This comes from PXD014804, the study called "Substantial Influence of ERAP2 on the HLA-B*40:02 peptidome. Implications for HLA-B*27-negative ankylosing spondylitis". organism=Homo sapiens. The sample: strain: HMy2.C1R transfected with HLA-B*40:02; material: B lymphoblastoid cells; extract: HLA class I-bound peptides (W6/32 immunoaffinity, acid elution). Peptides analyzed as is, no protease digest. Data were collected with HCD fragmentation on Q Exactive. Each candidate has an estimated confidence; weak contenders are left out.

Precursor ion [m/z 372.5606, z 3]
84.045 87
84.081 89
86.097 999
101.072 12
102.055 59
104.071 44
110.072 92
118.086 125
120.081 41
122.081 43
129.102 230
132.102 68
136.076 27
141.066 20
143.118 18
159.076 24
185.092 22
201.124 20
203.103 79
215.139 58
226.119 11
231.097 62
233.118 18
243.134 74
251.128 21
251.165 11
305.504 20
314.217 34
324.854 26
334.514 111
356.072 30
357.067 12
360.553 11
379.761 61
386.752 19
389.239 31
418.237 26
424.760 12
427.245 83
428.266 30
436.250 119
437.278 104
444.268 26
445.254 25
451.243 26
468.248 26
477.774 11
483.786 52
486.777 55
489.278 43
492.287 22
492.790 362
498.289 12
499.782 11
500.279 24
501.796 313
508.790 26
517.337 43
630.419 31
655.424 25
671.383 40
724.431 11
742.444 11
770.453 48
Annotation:
E-H2O immonium	84.045
K-NH3 immonium	84.081
L/I immonium	86.097
E immonium	102.055
y1	132.102
a2	215.139
b2	243.134
y6^2+	379.761
y3	389.239
b7^2+	428.266
y7^2+	437.278
b4-H2O	468.248
b8-H2O^2+	483.786
b8^2+	492.790
y8^2+	501.796
y4	517.337
y5	630.419
Possible sequences:
- IEDKLKKEL: confident, 99%
Modifications: none; Formula: C50H90N12O16; Mass error: +0.2 ppm; Bond coverage: 8 of 8; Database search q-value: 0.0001; Protein match: Golgin subfamily B member 1 (GOLGB1, Q14789); Protein positions: 2676-2684; Order not shown by the fragments: none